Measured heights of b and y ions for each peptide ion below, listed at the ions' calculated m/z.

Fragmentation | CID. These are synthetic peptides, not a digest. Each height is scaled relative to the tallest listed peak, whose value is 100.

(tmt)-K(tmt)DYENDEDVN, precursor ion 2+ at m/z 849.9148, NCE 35
554.806,2(b5++) 587.428,1(b1) 612.319,35(b6++) 676.840,9(b7++) 702.455,12(b2) 734.354,100(b8++)
783.888,47(b9++) 865.518,1(b3) 994.561,2(b4) 997.375,2(y8) 1223.631,1(b6)

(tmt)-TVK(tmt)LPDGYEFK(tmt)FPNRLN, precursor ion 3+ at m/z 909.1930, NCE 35
331.218,3(b1) 380.709,1(y6++) 394.276,4(b3++) 402.246,4(y3) 430.286,4(b2) 450.818,9(b4++)
499.344,4(b5++) 516.289,3(y4) 556.858,59(b6++) 559.338,3(y7++) 585.368,4(b7++) 613.342,7(y5)
632.872,16(y8++) 666.900,4(b8++) 697.393,4(y9++) 731.421,9(b9++) 760.410,10(y6) 778.925,7(y10++)
787.544,25(b3) 804.956,4(b10++) 807.435,81(y11++) 864.949,29(y12++) 900.628,45(b4) 970.017,7(y14++)
983.584,12(b11++) 997.681,1(b5) 1057.119,13(b12++) 1105.645,1(b13++) 1112.708,100(b6) 1117.668,3(y7)
1148.646,6(y15++) 1162.667,4(b14++) 1169.729,1(b7) 1198.181,4(y16++) 1240.717,9(b15++) 1264.736,4(y8)
1461.835,6(b9) 1613.864,10(y11) 1825.943,3(y13)

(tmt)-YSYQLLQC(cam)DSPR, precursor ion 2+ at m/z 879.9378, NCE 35
272.172,4(y2) 359.204,44(y3) 393.234,15(b1) 474.231,6(y4) 480.266,9(b2) 558.777,6(y9++)
634.261,13(y5) 640.309,4(y10++) 643.329,19(b3) 683.825,4(y11++) 762.320,17(y6) 771.387,44(b4)
884.472,20(b5) 988.488,20(y8) 997.556,33(b6) 1116.547,17(y9) 1125.614,20(b7) 1279.610,13(y10)
1285.645,7(b8) 1366.642,37(y11) 1400.672,100(b9) 1487.704,17(b10) 1584.757,9(b11)

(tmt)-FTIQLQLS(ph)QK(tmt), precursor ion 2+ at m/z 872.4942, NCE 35
376.276,25(y1) 377.239,15(b1) 456.741,3(y5++) 478.286,10(b2) 504.334,20(y2) 513.283,19(y6++)
577.313,2(y7++) 591.370,18(b3) 719.429,25(b4) 784.417,17(y4) 832.513,100(b5) 912.475,1(y5)
960.572,27(b6) 1025.559,7(y6) 1073.656,17(b7) 1153.618,2(y7) 1266.702,3(y8) 1367.750,6(y9)
1368.713,6(b9)

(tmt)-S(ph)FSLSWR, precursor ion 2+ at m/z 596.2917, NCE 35
175.119,23(y1) 281.161,1(y4++) 361.198,36(y2) 397.169,36(b1) 398.211,11(y6++) 448.230,100(y3)
544.237,11(b2) 561.314,46(y4) 631.269,7(b3) 648.346,39(y5) 744.353,27(b4) 795.415,79(y6)
831.385,8(b5) 1017.464,53(b6)

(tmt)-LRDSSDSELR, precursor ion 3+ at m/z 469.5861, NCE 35
175.119,8(y1) 250.181,2(b2++) 252.642,1(y4++) 288.203,69(y2) 307.695,20(b3++) 343.254,3(b1)
351.211,2(b4++) 394.727,3(b5++) 397.188,17(y7++) 417.246,6(y3) 452.240,72(b6++) 454.701,10(y8++)
495.756,12(b7++) 499.355,1(b2) 504.278,25(y4) 532.752,2(y9++) 560.278,100(b8++) 614.382,2(b3)
616.820,10(b9++) 619.305,6(y5) 706.337,3(y6) 793.369,5(y7)

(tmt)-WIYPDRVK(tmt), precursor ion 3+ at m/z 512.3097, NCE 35
316.226,100(y3++) 376.276,28(y1) 416.250,8(b1) 422.266,4(y5++) 475.344,25(y2) 503.798,10(y6++)
529.334,14(b2) 530.792,33(b6++) 560.340,15(y7++) 580.327,7(b7++) 631.445,1(y3) 692.397,27(b3)
843.525,1(y5) 904.477,26(b5)